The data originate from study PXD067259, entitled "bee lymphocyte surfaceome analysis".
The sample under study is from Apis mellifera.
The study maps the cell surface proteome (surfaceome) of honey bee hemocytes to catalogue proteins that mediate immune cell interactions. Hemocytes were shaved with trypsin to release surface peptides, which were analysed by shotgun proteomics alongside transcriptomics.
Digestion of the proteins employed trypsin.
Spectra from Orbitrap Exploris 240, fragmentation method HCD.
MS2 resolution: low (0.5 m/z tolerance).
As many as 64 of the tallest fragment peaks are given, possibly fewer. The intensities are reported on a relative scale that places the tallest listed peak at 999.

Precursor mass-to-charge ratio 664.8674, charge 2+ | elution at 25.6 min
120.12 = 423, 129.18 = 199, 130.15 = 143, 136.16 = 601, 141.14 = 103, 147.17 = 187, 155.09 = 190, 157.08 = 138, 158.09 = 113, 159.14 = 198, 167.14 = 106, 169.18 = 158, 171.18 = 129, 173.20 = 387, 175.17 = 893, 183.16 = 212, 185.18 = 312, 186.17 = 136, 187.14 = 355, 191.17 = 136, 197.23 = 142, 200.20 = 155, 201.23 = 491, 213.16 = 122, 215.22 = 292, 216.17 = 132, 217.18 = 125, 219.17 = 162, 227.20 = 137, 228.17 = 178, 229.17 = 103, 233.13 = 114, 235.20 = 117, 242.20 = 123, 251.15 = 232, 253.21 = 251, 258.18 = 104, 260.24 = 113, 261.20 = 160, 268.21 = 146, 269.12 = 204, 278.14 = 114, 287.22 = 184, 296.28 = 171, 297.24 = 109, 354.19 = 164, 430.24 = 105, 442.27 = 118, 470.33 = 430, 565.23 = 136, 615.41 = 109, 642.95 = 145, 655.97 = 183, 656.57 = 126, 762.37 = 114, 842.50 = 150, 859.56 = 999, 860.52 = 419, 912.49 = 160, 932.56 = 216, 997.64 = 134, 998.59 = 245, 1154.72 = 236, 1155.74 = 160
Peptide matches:
- VTLRPGSNSIER, probability 0.99
Molecular formula: C55H97N19O19 | Theoretical neutral mass: 1327.7208 Da | Matched intensity: 42% | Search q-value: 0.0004 | Protein's organism: Apis mellifera | Specificity: one end was not made by the enzyme | Residues whose order the peaks leave open: L3-R4, G6-S9, I10-E11
Peak annotations: 173.20 [a2], 175.17 [y1], 183.16 [b2-18], 201.23 [b2], 287.22 [y2-17], 296.28 [b3-18], 470.33 [b4], 615.41 [y11^2], 655.97 [prec-18^2], 762.37 [y7], 842.50 [y8-17], 859.56 [y8], 860.52 [y8 13C], 912.49 [b9], 997.64 [y9-18 or a10], 998.59 [y9-17], 1154.72 [b11], 1155.74 [b11 13C]